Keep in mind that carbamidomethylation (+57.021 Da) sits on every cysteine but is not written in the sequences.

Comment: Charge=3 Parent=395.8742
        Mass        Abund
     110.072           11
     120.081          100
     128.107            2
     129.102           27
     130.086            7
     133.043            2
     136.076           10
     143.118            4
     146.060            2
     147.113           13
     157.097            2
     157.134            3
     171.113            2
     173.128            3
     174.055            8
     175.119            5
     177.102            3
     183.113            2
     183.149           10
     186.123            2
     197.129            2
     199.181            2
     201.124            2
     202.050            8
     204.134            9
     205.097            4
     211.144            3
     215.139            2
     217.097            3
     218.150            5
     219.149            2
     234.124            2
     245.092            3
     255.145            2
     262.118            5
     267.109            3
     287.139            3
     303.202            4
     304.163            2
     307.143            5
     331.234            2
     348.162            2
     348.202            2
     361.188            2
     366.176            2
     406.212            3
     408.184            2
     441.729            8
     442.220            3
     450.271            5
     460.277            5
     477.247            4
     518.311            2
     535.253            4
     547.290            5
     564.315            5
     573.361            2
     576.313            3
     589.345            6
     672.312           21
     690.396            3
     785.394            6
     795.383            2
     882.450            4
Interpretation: FGVPLHEVCK - 99%
PTMs: only the fixed ones; Theoretical neutral mass: 1184.6012 Da; Precursor error: -0.4 ppm; Matched intensity: 65%; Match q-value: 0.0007; Residues whose order the peaks leave open: F1-G2
Labelled peaks:
147.113 y1
307.143 y2
406.212 y3
535.253 y4
672.312 y5
785.394 y6
882.450 y7
441.729 y7++
205.097 b2
304.163 b3
129.102 y1-H2O
130.086 y1-NH3
177.102 a2
157.097 internal GV
183.149 internal PL-CO
197.129 internal VP
211.144 internal PL
267.109 internal HE
348.202 internal PLH
366.176 internal HEV
477.247 internal PLHE
576.313 internal PLHEV
110.072 imm H
120.081 imm F
133.043 imm C(cam)

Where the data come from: Species listed for the study: Spodoptera frugiperda and Trichoplusia ni. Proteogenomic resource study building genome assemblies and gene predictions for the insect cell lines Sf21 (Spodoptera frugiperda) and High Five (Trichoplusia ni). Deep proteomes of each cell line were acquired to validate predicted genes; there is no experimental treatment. Experimental condition: strain: Sf21; material: cells; extract: tryptic peptides, high pH reversed-phase prefractionated; method: MaxQuant Andromeda peak list, HCD FTMS. Digestion was done with trypsin. Note that fragments of known charge are reported as if singly charged.